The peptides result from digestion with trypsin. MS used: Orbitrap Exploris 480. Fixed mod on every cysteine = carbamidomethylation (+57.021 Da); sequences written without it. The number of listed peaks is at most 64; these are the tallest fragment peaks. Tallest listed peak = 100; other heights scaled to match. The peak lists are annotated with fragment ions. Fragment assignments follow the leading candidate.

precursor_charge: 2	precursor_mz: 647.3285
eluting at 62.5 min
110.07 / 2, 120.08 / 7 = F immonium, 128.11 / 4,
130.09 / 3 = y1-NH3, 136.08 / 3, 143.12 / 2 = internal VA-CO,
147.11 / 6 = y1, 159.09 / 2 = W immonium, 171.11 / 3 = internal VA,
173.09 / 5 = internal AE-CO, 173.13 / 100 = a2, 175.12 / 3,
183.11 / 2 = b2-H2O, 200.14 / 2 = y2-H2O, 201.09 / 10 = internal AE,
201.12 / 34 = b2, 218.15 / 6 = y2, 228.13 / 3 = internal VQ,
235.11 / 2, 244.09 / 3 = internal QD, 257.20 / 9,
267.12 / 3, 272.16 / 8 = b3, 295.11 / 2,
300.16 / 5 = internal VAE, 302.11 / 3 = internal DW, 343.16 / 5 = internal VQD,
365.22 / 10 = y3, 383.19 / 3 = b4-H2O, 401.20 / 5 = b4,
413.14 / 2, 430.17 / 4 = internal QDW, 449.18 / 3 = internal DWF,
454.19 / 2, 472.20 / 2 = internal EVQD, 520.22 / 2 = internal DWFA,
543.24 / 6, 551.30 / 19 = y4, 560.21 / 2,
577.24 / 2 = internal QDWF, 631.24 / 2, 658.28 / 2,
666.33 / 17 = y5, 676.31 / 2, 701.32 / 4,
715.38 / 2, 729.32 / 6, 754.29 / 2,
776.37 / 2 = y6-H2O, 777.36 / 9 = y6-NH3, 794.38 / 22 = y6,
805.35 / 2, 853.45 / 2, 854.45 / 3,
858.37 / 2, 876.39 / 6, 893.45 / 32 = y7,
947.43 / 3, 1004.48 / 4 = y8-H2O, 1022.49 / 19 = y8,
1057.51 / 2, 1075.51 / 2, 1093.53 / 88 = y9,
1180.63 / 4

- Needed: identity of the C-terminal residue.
  Lysine, i.e. K.

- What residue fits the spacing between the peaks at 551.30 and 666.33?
  They sit 115.03 apart, and that matches aspartate (D) (residue mass 115.03).

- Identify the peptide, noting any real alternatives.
  TVAEVQDWFAK
Certainty: 0.99

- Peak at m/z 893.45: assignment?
  Identity of m/z 893.45: y7 - the last 7 residues (VQDWFAK), charge 1+.

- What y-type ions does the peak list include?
  y1, y2, y3, y4, y5, y6, y7, y8 and y9.

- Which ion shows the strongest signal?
  The ion at m/z 173.13 is a2, corresponding to the first 2 residues (TV), charge 1+, minus CO.

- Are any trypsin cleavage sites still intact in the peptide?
  None were missed.